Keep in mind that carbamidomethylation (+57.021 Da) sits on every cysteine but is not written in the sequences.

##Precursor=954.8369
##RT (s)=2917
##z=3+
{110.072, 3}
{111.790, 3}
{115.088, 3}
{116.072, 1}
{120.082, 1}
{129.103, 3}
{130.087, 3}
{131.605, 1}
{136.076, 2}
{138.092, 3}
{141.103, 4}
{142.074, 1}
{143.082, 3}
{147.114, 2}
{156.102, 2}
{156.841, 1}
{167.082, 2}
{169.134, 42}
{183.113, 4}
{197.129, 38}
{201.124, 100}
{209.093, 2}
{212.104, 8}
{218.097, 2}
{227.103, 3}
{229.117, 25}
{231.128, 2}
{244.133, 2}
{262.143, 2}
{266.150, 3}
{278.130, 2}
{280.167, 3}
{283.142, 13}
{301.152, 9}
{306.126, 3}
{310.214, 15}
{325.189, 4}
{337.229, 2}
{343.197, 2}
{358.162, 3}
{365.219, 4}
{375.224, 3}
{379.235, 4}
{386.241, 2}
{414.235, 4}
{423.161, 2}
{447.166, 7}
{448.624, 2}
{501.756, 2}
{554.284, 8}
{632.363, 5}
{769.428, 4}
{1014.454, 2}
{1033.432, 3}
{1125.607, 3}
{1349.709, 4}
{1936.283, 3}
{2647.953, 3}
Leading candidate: DLEPVLSVGVFNNKHSGLWHSGLIDK selected as M+1, 0.90
Theoretical neutral mass: 2860.4872 Da | Share of listed intensity explained: 70% | Neutral mass: 2861.489 Da (M+1 peak) | Stretches of unproven order: D1-L2, P4-V5, L6-K14, H15-S16, G17-W19, S21-L23
Fragment matches:
Imm-H 110.07
Imm-F 120.08
y1-H2O+ 129.10
y1-NH3+ 130.09
y1+ 147.11
PV-CO internal 169.13
PV internal 197.13
a2+ 201.12
EP-H2O internal 209.09
EP internal 227.10
b2+ 229.12
y2-H2O+ 244.13
y2+ 262.14
PVL internal 310.21
SVGV internal 343.20
b3+ 358.16
y3+ 375.22
b5+ 554.28
y6+ 632.36
y7+ 769.43
y10+ 1125.61
y12+ 1349.71

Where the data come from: This one is from Homo sapiens. Proteins were subjected to digestion with trypsin. Fragmentation mode: HCD.